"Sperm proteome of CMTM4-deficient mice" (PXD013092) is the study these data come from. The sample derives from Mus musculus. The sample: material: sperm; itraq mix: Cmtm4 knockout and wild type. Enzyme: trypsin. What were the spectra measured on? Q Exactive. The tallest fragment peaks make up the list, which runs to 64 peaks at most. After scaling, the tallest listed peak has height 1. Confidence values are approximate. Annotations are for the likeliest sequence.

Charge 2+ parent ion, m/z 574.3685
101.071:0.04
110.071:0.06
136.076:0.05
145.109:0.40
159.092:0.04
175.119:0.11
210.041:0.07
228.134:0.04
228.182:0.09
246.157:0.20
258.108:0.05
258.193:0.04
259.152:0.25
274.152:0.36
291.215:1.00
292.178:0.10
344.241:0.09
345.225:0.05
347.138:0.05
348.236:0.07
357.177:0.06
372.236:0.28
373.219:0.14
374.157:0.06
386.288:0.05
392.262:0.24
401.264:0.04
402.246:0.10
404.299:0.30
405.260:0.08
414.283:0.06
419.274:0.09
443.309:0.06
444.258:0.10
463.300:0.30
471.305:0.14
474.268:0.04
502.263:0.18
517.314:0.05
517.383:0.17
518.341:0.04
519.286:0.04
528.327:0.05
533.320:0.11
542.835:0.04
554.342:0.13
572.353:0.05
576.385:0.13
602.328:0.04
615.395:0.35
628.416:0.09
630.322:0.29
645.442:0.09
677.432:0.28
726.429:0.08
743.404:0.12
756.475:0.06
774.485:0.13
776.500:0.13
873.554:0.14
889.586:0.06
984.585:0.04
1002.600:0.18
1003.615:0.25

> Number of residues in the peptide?
8 amino acid residues.

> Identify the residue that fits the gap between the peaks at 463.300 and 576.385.
Spacing 113.085 -> leucine or isoleucine (L/I), residue mass 113.084.

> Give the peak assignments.
mz,ion
145.109,cleaved tag
259.152,b1
291.215,y1
344.241,a2
372.236,b2
392.262,y2
443.309,a3
463.300,y3
471.305,b3
554.342,b4-H2O
572.353,b4
576.385,y4
677.432,y5
756.475,b6
776.500,y6
889.586,y7

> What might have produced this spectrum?
[iTRAQ4plex]-NLVTIATK[iTRAQ4plex], probability 99%

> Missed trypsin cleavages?
There are none.

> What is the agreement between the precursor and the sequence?
The calculated m/z equals 574.3681; accordingly, the error equals +0.7 ppm.

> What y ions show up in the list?
y1, y2, y3, y4, y5, y6 and y7.